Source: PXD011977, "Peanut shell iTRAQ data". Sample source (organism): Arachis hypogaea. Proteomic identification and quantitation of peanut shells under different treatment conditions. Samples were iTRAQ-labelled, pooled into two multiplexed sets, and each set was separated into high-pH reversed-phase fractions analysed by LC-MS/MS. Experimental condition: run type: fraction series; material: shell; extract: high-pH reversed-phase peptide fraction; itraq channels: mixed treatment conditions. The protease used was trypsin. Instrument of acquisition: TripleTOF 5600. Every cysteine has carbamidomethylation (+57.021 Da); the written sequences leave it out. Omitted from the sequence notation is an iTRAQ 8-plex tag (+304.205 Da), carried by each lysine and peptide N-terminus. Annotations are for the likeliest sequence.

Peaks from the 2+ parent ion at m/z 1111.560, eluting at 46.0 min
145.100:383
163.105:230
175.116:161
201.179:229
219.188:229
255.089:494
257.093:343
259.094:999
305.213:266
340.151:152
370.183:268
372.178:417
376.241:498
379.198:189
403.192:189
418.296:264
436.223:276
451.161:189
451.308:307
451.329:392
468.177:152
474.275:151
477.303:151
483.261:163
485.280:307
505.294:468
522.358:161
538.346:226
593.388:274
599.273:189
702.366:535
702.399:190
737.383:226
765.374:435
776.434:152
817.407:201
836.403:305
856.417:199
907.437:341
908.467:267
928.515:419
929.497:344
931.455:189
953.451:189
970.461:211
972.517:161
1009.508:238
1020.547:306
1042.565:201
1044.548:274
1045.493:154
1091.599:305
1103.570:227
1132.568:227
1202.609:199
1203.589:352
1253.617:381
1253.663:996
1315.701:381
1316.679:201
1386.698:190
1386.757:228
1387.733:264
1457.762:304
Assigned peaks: [(175.116, "y1"), (305.213, "cleaved tag"), (372.178, "int(ELE)"), (376.241, "b1"), (474.275, "y4"), (477.303, "a2"), (505.294, "b2"), (702.366, "y6"), (737.383, "a4"), (765.374, "b4"), (817.407, "y7"), (836.403, "b5"), (907.437, "b6"), (931.455, "y8"), (1020.547, "b7"), (1044.548, "y9"), (1091.599, "b8"), (1202.609, "y11"), (1315.701, "y12"), (1386.698, "y13"), (1387.733, "b11-18"), (1457.762, "y14")]
Peptide call: AEMEAALASLNDVELEGR (99%)
Mods: only the fixed ones; Monoisotopic mass: 2221.1203 Da; Protein match: 29 kDa ribonucleoprotein A (Ahy_B09g095072, A0A444XCU1); Location: 255-272; Organism: Arachis hypogaea; Stretches of unproven order: M3-E4, V13-E14, L15-G17